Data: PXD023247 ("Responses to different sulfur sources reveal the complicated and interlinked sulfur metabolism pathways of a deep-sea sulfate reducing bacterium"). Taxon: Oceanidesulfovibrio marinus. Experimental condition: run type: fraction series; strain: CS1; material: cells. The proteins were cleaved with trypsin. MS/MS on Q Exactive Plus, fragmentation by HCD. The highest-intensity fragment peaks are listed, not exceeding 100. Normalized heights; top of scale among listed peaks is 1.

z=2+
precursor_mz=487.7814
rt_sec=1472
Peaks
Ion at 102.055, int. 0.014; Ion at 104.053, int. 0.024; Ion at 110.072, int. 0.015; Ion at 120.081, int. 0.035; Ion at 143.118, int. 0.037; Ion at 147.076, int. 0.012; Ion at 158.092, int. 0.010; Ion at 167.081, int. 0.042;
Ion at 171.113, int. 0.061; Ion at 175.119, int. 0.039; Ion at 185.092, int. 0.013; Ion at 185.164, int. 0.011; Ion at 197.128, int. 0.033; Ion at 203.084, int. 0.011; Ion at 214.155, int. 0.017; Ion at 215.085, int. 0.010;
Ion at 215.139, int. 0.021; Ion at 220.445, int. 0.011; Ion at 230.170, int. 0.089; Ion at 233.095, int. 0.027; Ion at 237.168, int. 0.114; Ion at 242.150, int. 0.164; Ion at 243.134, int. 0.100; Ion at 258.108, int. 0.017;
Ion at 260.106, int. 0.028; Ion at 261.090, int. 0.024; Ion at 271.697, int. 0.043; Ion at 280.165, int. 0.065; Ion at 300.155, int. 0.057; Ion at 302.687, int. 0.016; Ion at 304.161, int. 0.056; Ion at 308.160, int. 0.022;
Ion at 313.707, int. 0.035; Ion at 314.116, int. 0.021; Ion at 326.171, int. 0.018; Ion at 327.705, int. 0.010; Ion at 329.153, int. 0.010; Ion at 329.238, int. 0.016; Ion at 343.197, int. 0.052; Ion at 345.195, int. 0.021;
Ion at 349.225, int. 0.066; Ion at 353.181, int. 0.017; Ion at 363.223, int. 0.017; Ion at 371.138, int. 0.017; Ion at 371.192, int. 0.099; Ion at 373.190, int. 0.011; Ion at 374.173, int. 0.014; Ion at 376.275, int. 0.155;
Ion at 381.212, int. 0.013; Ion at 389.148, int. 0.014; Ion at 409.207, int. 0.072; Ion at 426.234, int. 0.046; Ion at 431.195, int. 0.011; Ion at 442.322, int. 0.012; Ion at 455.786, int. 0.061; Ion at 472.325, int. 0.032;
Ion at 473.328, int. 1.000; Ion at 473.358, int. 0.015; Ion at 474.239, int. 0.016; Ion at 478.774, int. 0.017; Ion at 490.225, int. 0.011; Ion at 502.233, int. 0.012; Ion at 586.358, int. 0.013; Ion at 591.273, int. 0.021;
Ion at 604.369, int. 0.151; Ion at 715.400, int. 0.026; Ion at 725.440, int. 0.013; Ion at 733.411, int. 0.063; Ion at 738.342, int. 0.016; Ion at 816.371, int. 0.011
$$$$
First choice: AGLEMPK[TMT6plex] 90%
Elemental formula: C40[13C]4H76N9[15N]O12S
Error: +1.3 ppm
Cleavages seen: 4 of 6
Measured neutral mass: 973.548 Da
Residues the ladder does not order: A1-L3
Ions assigned:
| m/z | ion |
|---|---|
| 102.055 | imm(E) |
| 104.053 | imm(M) |
| 143.118 | internal GL-CO |
| 171.113 | internal GL |
| 214.155 | a3+ |
| 215.139 | internal LE-CO |
| 230.170 | whole tag |
| 233.095 | internal EM-CO |
| 242.150 | b3+ |
| 243.134 | internal LE |
| 261.090 | internal EM |
| 300.155 | internal GLE |
| 343.197 | a4+ |
| 353.181 | b4-H2O+ |
| 371.192 | b4+ |
| 374.173 | internal LEM |
| 376.275 | y1+ |
| 431.195 | internal GLEM |
| 473.328 | y2+ |
| 474.239 | a5+ |
| 478.774 | p-H2O++ |
| 502.233 | b5+ |
| 586.358 | y3-H2O+ |
| 604.369 | y3+ |
| 715.400 | y4-H2O+ |
| 733.411 | y4+ |